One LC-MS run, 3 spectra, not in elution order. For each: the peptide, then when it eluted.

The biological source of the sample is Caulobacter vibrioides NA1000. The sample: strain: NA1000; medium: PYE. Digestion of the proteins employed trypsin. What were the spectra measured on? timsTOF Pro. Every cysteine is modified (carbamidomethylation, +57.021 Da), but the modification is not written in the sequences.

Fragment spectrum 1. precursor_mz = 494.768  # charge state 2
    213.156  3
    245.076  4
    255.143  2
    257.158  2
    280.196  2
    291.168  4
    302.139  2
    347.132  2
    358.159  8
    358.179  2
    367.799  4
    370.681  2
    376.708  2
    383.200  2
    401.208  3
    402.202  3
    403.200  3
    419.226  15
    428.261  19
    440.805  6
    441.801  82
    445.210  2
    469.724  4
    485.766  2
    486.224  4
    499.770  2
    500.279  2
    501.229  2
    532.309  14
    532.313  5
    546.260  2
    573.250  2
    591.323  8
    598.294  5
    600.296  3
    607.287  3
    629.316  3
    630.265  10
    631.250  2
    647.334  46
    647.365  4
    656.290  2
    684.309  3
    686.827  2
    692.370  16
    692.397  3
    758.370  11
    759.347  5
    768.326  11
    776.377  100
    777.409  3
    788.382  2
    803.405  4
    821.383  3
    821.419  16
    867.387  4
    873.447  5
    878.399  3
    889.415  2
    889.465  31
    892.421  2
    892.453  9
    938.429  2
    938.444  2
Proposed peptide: VLEDIQSGK [secure, 99%]
Matched peaks:
    213.156  3 b2
    245.076  4 ED internal
    255.143  2 unassigned
    257.158  2 unassigned
    280.196  2 unassigned
    291.168  4 y3
    302.139  2 unassigned
    347.132  2 unassigned
    358.159  8 LED internal
    358.179  2 unassigned
    367.799  4 unassigned
    370.681  2 unassigned
    376.708  2 unassigned
    383.200  2 unassigned
    401.208  3 y4-H2O
    402.202  3 y4-NH3
    403.200  3 unassigned
    419.226  15 y4
    428.261  19 unassigned
    440.805  6 unassigned
    441.801  82 unassigned
    445.210  2 unassigned
    469.724  4 unassigned
    485.766  2 p-H2O^2+
    486.224  4 unassigned
    499.770  2 unassigned
    500.279  2 unassigned
    501.229  2 unassigned
    532.309  14 y5
    532.313  5 unassigned
    546.260  2 unassigned
    573.250  2 unassigned
    591.323  8 unassigned
    598.294  5 unassigned
    600.296  3 unassigned
    607.287  3 unassigned
    629.316  3 y6-H2O
    630.265  10 unassigned
    631.250  2 unassigned
    647.334  46 y6
    647.365  4 unassigned
    656.290  2 unassigned
    684.309  3 unassigned
    686.827  2 unassigned
    692.370  16 unassigned
    692.397  3 unassigned
    758.370  11 y7-H2O
    759.347  5 y7-NH3
    768.326  11 unassigned
    776.377  100 y7
    777.409  3 unassigned
    788.382  2 unassigned
    803.405  4 unassigned
    821.383  3 unassigned
    821.419  16 unassigned
    867.387  4 unassigned
    873.447  5 unassigned
    878.399  3 unassigned
    889.415  2 unassigned
    889.465  31 y8
    892.421  2 unassigned
    892.453  9 unassigned
    938.429  2 unassigned
    938.444  2 unassigned
Retention time: 18.2 min

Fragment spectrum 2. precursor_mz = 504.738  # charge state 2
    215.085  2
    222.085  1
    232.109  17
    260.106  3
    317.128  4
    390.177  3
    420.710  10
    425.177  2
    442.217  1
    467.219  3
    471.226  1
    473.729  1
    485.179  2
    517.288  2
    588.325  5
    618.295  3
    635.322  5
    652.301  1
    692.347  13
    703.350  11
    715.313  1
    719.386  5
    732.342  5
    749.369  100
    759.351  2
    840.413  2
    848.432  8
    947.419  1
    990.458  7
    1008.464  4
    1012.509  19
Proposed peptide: CVGGQFQGR [secure, 99%]
Matched peaks:
    215.085  2 unassigned
    222.085  1 unassigned
    232.109  17 a2
    260.106  3 b2
    317.128  4 b3
    390.177  3 GGQF internal
    420.710  10 unassigned
    425.177  2 unassigned
    442.217  1 unassigned
    467.219  3 unassigned
    471.226  1 unassigned
    473.729  1 unassigned
    485.179  2 b5-NH3
    517.288  2 unassigned
    588.325  5 unassigned
    618.295  3 y5-NH3
    635.322  5 y5
    652.301  1 unassigned
    692.347  13 y6
    703.350  11 unassigned
    715.313  1 unassigned
    719.386  5 unassigned
    732.342  5 y7-NH3
    749.369  100 y7
    759.351  2 unassigned
    840.413  2 unassigned
    848.432  8 y8
    947.419  1 unassigned
    990.458  7 unassigned
    1008.464  4 p
    1012.509  19 unassigned
Retention time: 14.2 min

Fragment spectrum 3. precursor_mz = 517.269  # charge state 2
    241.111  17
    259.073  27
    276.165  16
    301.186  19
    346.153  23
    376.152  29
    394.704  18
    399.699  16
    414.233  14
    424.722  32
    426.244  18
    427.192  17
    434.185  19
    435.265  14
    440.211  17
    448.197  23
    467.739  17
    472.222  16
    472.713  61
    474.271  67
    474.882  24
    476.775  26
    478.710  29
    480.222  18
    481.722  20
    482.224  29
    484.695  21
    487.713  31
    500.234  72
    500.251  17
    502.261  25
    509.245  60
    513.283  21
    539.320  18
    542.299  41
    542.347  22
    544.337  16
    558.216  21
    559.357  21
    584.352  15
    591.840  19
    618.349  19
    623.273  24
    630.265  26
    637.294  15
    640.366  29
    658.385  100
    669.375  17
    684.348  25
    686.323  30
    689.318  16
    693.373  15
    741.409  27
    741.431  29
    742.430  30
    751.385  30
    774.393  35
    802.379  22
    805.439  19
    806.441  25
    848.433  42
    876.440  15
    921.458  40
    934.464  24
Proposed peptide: VEM(+15.99)AIDALR [probable, 95%]
Matched peaks:
    241.111  17 unassigned
    259.073  27 unassigned
    276.165  16 unassigned
    301.186  19 unassigned
    346.153  23 unassigned
    376.152  29 b3
    394.704  18 y7-NH3^2+
    399.699  16 unassigned
    414.233  14 unassigned
    424.722  32 unassigned
    426.244  18 unassigned
    427.192  17 unassigned
    434.185  19 unassigned
    435.265  14 unassigned
    440.211  17 unassigned
    448.197  23 unassigned
    467.739  17 y8^2+
    472.222  16 unassigned
    472.713  61 unassigned
    474.271  67 y4
    474.882  24 unassigned
    476.775  26 unassigned
    478.710  29 unassigned
    480.222  18 unassigned
    481.722  20 unassigned
    482.224  29 unassigned
    484.695  21 unassigned
    487.713  31 unassigned
    500.234  72 unassigned
    500.251  17 unassigned
    502.261  25 unassigned
    509.245  60 unassigned
    513.283  21 unassigned
    539.320  18 unassigned
    542.299  41 unassigned
    542.347  22 unassigned
    544.337  16 unassigned
    558.216  21 unassigned
    559.357  21 unassigned
    584.352  15 unassigned
    591.840  19 unassigned
    618.349  19 unassigned
    623.273  24 unassigned
    630.265  26 unassigned
    637.294  15 unassigned
    640.366  29 y6-H2O
    658.385  100 y6
    669.375  17 unassigned
    684.348  25 unassigned
    686.323  30 unassigned
    689.318  16 unassigned
    693.373  15 unassigned
    741.409  27 unassigned
    741.431  29 y7-CH4SO
    742.430  30 unassigned
    751.385  30 unassigned
    774.393  35 unassigned
    802.379  22 unassigned
    805.439  19 y7
    806.441  25 unassigned
    848.433  42 unassigned
    876.440  15 unassigned
    921.458  40 unassigned
    934.464  24 y8
Retention time: 26.0 min